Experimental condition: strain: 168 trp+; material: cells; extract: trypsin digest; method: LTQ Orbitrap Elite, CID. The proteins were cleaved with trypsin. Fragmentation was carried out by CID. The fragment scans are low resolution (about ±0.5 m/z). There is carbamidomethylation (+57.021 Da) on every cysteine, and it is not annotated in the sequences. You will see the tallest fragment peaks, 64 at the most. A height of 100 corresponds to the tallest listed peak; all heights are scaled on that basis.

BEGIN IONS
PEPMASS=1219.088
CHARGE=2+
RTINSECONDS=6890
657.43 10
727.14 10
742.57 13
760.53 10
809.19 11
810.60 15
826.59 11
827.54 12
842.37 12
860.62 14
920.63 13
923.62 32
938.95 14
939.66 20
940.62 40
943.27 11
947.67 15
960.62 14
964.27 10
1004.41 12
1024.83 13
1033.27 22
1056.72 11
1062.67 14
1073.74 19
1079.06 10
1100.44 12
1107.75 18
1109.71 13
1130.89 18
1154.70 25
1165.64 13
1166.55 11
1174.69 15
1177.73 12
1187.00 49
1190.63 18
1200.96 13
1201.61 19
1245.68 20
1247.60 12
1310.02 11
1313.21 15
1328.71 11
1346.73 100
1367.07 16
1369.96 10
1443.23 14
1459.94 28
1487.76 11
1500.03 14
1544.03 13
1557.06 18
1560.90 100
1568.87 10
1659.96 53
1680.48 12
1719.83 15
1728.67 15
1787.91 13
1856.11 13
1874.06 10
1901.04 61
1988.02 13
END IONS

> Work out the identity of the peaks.
b7-18 at 760.53, b8-17 at 860.62, b9-18 at 960.62, b10-18 at 1073.74, b11-18 or b22^2 at 1174.69, y12 at 1245.68, y13-18 at 1328.71, y13 at 1346.73, y14 at 1459.94, y15 at 1560.90, y16 at 1659.96, b17 at 1787.91, y18 at 1874.06, b18 at 1901.04, y19 or b19 at 1988.02

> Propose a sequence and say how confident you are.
{"STFNNTIVTITDTHGNAISWSSA": 0.99}

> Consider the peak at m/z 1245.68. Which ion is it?
m/z 1245.68 is labelled y12, which refers to the last 12 residues (DTHGNAISWSSA), charge 1+.

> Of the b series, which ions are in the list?
b17 and b18.

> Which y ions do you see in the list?
y12, y13, y14, y15, y16 and y18.

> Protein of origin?
Small ribosomal subunit protein uS11 (rpsK, P04969), residues 27 to 49.